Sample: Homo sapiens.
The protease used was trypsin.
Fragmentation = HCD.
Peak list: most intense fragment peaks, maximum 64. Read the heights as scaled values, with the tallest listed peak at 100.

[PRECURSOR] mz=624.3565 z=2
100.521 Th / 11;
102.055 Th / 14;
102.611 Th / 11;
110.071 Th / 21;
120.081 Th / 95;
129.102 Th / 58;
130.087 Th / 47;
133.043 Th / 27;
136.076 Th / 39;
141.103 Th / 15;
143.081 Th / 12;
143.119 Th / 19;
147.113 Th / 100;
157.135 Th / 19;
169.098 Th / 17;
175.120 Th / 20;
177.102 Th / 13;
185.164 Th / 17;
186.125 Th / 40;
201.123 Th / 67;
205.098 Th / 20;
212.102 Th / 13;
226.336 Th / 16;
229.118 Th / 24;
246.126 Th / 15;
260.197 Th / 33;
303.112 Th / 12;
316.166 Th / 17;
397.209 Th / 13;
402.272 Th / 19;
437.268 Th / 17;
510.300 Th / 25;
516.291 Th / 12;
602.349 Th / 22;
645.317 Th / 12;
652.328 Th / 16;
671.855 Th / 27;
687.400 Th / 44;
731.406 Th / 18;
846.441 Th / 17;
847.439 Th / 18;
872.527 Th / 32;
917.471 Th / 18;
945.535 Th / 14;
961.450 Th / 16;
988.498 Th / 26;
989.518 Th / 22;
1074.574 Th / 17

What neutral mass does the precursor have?
The neutral mass is 1246.698 Da, from (m/z − 1.00728) × 2.

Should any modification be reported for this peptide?
Yes. Modification list: carbamidomethylation on K4.

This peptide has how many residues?
11 residues.

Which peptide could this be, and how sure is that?
DLFK[Carbamidomethyl]AVDAALK
Conf.: 90%

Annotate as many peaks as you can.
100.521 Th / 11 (none);
102.055 Th / 14 (none);
102.611 Th / 11 (none);
110.071 Th / 21 (none);
120.081 Th / 95 (Imm-F);
129.102 Th / 58 (y1-H2O);
130.087 Th / 47 (y1-NH3);
133.043 Th / 27 (none);
136.076 Th / 39 (none);
141.103 Th / 15 (none);
143.081 Th / 12 (internal AA);
143.119 Th / 19 (none);
147.113 Th / 100 (y1);
157.135 Th / 19 (none);
169.098 Th / 17 (none);
175.120 Th / 20 (none);
177.102 Th / 13 (none);
185.164 Th / 17 (none);
186.125 Th / 40 (none);
201.123 Th / 67 (a2);
205.098 Th / 20 (none);
212.102 Th / 13 (none);
226.336 Th / 16 (none);
229.118 Th / 24 (b2);
246.126 Th / 15 (none);
260.197 Th / 33 (y2);
303.112 Th / 12 (none);
316.166 Th / 17 (none);
397.209 Th / 13 (none);
402.272 Th / 19 (y4);
437.268 Th / 17 (none);
510.300 Th / 25 (y9++);
516.291 Th / 12 (none);
602.349 Th / 22 (none);
645.317 Th / 12 (none);
652.328 Th / 16 (none);
671.855 Th / 27 (none);
687.400 Th / 44 (y7);
731.406 Th / 18 (b6);
846.441 Th / 17 (b7);
847.439 Th / 18 (b7 iso1);
872.527 Th / 32 (y8);
917.471 Th / 18 (b8);
945.535 Th / 14 (none);
961.450 Th / 16 (none);
988.498 Th / 26 (b9);
989.518 Th / 22 (none);
1074.574 Th / 17 (none)